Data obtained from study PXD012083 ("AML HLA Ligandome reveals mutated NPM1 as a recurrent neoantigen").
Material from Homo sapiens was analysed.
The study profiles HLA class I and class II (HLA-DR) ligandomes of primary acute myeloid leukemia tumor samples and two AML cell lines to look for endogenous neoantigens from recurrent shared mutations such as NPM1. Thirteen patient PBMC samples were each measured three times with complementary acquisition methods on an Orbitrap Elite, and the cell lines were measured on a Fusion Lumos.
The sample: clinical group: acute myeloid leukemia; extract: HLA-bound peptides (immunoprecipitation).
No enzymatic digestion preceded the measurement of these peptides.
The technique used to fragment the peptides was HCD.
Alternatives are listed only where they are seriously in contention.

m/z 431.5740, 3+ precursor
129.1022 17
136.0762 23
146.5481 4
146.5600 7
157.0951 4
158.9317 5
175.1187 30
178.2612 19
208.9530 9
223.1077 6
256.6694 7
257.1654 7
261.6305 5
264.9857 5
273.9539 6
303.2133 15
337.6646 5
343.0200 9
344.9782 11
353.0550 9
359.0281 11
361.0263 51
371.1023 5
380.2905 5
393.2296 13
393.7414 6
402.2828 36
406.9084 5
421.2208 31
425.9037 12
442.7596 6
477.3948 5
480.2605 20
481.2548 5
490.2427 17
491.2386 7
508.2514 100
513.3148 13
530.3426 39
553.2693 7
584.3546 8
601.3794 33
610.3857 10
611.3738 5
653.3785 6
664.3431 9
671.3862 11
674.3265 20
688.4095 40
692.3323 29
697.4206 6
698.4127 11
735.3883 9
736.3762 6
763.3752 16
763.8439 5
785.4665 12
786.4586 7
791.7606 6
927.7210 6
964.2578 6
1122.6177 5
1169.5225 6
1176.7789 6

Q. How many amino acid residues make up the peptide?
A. 11 residues long.

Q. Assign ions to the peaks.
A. 175.1187 y1; 303.2133 y2; 402.2828 y3; 530.3426 y4; 601.3794 y5; 688.4095 y6; 785.4665 y7; 393.2296 y7^2; 421.2208 b3; 508.2514 b4; 692.3323 b6; 763.3752 b7; 513.3148 y4-NH3; 257.1654 y4-NH3^2; 584.3546 y5-NH3; 671.3862 y6-NH3; 490.2427 b4-H2O; 674.3265 b6-H2O; 337.6646 b6-H2O^2; 480.2605 a4; 664.3431 a6; 425.9037 precursor-NH3^3; 136.0762 immonium Y

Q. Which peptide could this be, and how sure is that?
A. RTYSPSAQVKR
Probability: 99%
Other candidates: none found

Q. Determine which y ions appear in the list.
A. y1, y2, y3, y4, y5, y6 and y7.

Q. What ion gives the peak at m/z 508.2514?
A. What appears at m/z 508.2514 is b4, namely the first 4 residues (RTYS), charge 1+.